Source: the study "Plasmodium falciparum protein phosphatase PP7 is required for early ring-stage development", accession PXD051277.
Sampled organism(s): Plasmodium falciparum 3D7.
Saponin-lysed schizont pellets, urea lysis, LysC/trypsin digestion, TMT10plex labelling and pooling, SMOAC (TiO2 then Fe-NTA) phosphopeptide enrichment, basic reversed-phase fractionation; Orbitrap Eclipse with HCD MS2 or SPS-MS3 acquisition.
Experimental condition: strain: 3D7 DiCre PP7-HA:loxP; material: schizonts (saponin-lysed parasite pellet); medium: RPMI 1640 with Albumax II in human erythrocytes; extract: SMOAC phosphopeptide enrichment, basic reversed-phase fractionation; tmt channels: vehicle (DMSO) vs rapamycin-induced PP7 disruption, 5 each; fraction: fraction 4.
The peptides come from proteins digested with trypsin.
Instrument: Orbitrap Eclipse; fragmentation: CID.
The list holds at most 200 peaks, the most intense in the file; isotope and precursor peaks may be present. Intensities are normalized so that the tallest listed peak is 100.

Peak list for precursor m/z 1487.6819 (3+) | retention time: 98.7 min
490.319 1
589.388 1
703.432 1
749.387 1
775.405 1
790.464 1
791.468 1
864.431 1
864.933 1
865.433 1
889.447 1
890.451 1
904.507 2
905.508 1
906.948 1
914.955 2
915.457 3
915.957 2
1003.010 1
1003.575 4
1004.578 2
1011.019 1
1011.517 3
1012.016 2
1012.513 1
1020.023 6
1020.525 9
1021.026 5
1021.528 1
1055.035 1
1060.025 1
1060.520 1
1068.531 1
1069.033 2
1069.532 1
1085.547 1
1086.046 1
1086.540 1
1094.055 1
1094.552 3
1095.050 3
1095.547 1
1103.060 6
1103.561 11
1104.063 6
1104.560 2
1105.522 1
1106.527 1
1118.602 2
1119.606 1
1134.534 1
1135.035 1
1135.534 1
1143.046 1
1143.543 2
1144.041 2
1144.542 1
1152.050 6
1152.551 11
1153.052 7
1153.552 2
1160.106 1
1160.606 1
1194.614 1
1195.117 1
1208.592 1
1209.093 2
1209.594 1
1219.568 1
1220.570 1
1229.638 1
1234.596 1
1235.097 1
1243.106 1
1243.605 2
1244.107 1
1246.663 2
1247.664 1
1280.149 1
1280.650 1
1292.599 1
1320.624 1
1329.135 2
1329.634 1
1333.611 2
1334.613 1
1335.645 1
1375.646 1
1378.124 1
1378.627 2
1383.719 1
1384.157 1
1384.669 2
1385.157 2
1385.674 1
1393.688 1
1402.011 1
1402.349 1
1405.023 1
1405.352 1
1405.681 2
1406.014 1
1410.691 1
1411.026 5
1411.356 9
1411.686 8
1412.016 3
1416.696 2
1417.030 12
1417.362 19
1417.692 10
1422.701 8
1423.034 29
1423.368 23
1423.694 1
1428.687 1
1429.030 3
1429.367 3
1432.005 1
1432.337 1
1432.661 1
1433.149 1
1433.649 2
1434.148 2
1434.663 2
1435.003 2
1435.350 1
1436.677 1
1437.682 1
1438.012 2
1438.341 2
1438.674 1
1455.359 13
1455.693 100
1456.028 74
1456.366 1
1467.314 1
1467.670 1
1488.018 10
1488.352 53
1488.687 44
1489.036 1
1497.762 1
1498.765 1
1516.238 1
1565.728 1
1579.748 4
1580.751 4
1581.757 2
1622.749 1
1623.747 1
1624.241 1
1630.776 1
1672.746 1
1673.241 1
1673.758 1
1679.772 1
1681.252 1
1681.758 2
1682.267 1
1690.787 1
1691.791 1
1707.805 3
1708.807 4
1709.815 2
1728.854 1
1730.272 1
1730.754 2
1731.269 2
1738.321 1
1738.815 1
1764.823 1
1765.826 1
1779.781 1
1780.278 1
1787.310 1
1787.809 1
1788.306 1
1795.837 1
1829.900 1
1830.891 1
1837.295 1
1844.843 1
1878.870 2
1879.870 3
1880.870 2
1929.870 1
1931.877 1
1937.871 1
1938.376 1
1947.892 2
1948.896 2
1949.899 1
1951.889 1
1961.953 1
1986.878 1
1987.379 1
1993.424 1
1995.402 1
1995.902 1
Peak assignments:
| m/z | ion |
|---|---|
| 490.319 | y2 |
| 589.388 | y3 |
| 703.432 | y4 |
| 790.464 | y5 |
| 904.507 | y6 |
| 1003.575 | y7 |
| 1118.602 | y8 |
| 1246.663 | y9 |
| 1383.719 | y10 |
| 1497.762 | y11 |
| 749.387 | y11++ |
| 864.431 | y13++ |
| 914.955 | y14++ |
| 1020.023 | y16++ |
| 1152.050 | y18++ |
| 1208.592 | y19++ |
| 775.405 | b5 |
| 889.447 | b6 |
| 1105.522 | b8 |
| 1219.568 | b9 |
| 1333.611 | b10 |
| 1579.748 | b12 |
| 1707.805 | b13 |
| 1764.823 | b14 |
| 1878.870 | b15 |
| 1229.638 | y9-NH3 |
| 1011.019 | y16-H2O++ |
| 1011.517 | y16-NH3++ |
| 1103.060 | y18-H3PO4++ |
| 1143.046 | y18-H2O++ |
| 1143.543 | y18-NH3++ |
| 1243.106 | y20-H3PO4++ |
| 1690.787 | b13-NH3 |
| 1947.892 | b16-H3PO4 |
| 1730.272 | b29-H3PO4++ |
| 1787.310 | b30-H3PO4++ |
| 791.468 | y5 isotope |
| 864.933 | y13++ isotope |
| 865.433 | y13++ 2nd isotope |
| 890.451 | b6 isotope |
| 905.508 | y6 isotope |
| 915.457 | y14++ isotope |
| 915.957 | y14++ 2nd isotope |
| 1004.578 | y7 isotope |
| 1012.016 | y16-NH3++ isotope |
| 1012.513 | y16-NH3++ 2nd isotope |
| 1020.525 | y16++ isotope |
| 1021.026 | y16++ 2nd isotope |
| 1021.528 | y16++ 3rd isotope |
| 1103.561 | y18-H3PO4++ isotope |
| 1104.063 | y18-H3PO4++ 2nd isotope |
| 1104.560 | y18-H3PO4++ 3rd isotope |
| 1106.527 | b8 isotope |
| 1119.606 | y8 isotope |
| 1144.041 | y18-NH3++ isotope |
| 1144.542 | y18-NH3++ 2nd isotope |
| 1152.551 | y18++ isotope |
| 1153.052 | y18++ 2nd isotope |
| 1153.552 | y18++ 3rd isotope |
| 1209.093 | y19++ isotope |
| 1209.594 | y19++ 2nd isotope |
| 1220.570 | b9 isotope |
| 1243.605 | y20-H3PO4++ isotope |
| 1244.107 | y20-H3PO4++ 2nd isotope |
| 1247.664 | y9 isotope |
| 1334.613 | b10 isotope |
| 1498.765 | y11 isotope |
| 1580.751 | b12 isotope |
| 1581.757 | b12 2nd isotope |
| 1691.791 | b13-NH3 isotope |
| 1708.807 | b13 isotope |
| 1709.815 | b13 2nd isotope |
| 1765.826 | b14 isotope |
| 1787.809 | b30-H3PO4++ isotope |
| 1788.306 | b30-H3PO4++ 2nd isotope |
| 1879.870 | b15 isotope |
| 1880.870 | b15 2nd isotope |
| 1948.896 | b16-H3PO4 isotope |
| 1949.899 | b16-H3PO4 2nd isotope |
Leading candidate: [TMT6plex]-DSETLNSENNFVQGNS[Phospho]LPS[Phospho]PITTENHQDVNSNVNK[TMT6plex] (confidence 98%)
Chemical formula: C174[13C]8H290N50[15N]2O74P2 | Precursor mass error: +0.6 ppm | Cleavages seen: 24 of 34 | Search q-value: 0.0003 | Source protein: Uncharacterized protein (PF3D7_1451200, Q8IKW4) | Residues: 202-236 | Species: Plasmodium falciparum